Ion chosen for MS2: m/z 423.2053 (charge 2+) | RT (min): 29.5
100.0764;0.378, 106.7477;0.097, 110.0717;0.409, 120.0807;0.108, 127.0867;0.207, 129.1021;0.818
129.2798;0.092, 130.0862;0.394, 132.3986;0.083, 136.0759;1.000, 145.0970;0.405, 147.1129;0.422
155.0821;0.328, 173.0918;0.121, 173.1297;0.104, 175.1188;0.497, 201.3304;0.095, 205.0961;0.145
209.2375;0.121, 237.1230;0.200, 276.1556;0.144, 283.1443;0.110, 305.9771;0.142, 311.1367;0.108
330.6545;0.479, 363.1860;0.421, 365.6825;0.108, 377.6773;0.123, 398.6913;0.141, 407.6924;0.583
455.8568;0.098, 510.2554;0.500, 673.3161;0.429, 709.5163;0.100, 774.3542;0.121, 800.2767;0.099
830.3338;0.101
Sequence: ATYFSEK
Certainty: confident
PTMs: none
Calculated monoisotopic mass: 844.3967 Da
Error: -0.8 ppm
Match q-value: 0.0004
Protein: COMM domain-containing protein 7 (COMMD7, Q86VX2)
Residues: 106-112
Neutral mass: 844.396 Da
Order not shown by the fragments: A1-T2
Annotation:
| m/z | ion |
|---|---|
| 120.0807 | immonium F |
| 129.1021 | y1-H2O |
| 130.0862 | y1-NH3 |
| 136.0759 | immonium Y |
| 145.0970 | a2 |
| 147.1129 | y1 |
| 155.0821 | b2-H2O |
| 173.0918 | b2 |
| 276.1556 | y2 |
| 283.1443 | internal YF-CO |
| 311.1367 | internal YF |
| 363.1860 | y3 |
| 510.2554 | y4 |
| 673.3161 | y5 |

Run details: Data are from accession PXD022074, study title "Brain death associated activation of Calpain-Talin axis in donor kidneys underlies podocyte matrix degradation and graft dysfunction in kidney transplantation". Sample origin: Homo sapiens. Sample conditions: run type: fraction series; material: kidney cortex biopsy, pooled; fraction: gel slice 20. Enzyme used for proteolysis: trypsin. What were the spectra measured on? Q Exactive HF.